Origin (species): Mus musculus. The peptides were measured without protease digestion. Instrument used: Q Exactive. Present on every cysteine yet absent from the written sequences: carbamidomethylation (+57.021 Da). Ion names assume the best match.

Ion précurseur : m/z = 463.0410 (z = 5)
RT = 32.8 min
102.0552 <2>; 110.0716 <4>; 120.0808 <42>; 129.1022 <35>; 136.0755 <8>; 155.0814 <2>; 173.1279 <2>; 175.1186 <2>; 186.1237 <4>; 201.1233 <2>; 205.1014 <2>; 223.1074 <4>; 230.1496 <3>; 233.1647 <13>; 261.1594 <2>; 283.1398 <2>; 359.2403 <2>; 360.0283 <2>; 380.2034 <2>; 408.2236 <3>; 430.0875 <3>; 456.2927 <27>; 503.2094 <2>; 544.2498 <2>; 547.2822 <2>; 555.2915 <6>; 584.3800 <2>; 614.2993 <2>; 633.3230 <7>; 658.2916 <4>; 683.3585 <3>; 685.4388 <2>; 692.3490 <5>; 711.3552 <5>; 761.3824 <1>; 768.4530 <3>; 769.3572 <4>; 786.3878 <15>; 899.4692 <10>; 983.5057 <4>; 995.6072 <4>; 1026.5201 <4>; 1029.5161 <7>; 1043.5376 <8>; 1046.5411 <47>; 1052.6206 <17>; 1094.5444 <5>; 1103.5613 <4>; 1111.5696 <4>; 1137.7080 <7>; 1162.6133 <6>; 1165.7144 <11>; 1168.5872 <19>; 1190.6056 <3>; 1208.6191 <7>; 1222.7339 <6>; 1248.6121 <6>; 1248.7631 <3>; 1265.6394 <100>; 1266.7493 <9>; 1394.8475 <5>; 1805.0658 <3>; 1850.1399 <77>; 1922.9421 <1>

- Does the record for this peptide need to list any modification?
  Nope.

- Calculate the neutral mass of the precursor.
  The neutral mass is 2310.169 Da, from (m/z − 1.00728) × 5.

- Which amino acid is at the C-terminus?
  Glycine (G)

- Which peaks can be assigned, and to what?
  223.11: y2 | 408.22: y4 | 555.29: y5 | 692.35: y6 | 983.51: y8 | 1111.57: y9 | 1168.59: y10 | 1265.64: y11 | 633.32: y11++ | 1922.94: y16 | 261.16: b2 | 768.45: b6 | 1046.54: b8 | 1094.54: y9-NH3 | 1248.61: y11-NH3 | 186.12: b3-H2O++ | 1029.52: b8-NH3 | 233.16: a2 | 155.08: internal PG | 283.14: internal PGQ | 380.20: internal KNH | 544.25: internal HKYD | 711.36: internal PGQKYH | 110.07: imm(H) | 120.08: imm(F) | 136.08: imm(Y)

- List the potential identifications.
  * FLKNHKYDPGQKYHFGKFG (secure)

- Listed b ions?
  b2, b6 and b8.

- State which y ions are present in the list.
  y2, y4, y5, y6, y8, y9, y10, y11 and y16.